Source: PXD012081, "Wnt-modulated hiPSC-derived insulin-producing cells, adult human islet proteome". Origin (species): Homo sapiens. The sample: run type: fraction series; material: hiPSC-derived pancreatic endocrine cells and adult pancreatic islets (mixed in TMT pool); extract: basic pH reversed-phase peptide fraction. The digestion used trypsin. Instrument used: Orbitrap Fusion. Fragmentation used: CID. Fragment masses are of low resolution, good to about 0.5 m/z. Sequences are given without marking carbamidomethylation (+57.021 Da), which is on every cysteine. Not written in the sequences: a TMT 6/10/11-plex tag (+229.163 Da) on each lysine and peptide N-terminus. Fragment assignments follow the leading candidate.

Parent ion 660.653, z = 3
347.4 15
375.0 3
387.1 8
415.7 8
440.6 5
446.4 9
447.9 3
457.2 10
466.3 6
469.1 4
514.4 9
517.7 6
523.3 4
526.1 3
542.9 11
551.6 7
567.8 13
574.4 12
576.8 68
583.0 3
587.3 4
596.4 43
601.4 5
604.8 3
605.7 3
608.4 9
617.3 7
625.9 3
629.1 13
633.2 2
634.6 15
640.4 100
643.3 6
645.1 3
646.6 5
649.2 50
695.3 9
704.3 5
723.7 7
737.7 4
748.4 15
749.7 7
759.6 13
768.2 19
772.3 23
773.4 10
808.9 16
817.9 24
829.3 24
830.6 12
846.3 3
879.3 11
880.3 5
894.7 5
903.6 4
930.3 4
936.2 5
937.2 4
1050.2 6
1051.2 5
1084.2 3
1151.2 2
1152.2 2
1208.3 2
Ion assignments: 347.4 = y3, 446.4 = y4, 574.4 = y6, 772.3 = y8, 829.3 = y9, 601.4 = b4, 748.4 = b5, 879.3 = b6, 604.8 = b10^2+, 768.2 = b14^2+, 817.9 = b15^2+, 903.6 = b17^2+, 773.4 = y8 iso1, 880.3 = b6 iso1
Call: GEQGFMGNTGPTGAVGDR (confidence 99%)
Mods: only the fixed ones
Elemental formula: C79[13C]4H131N24[15N]O29S
Monoisotopic mass: 1978.9370 Da
Protein match: Collagen alpha-2(IV) chain (COL4A2, P08572)
Location: 1350-1367
Taxon: Homo sapiens
Neutral mass: 1978.937 Da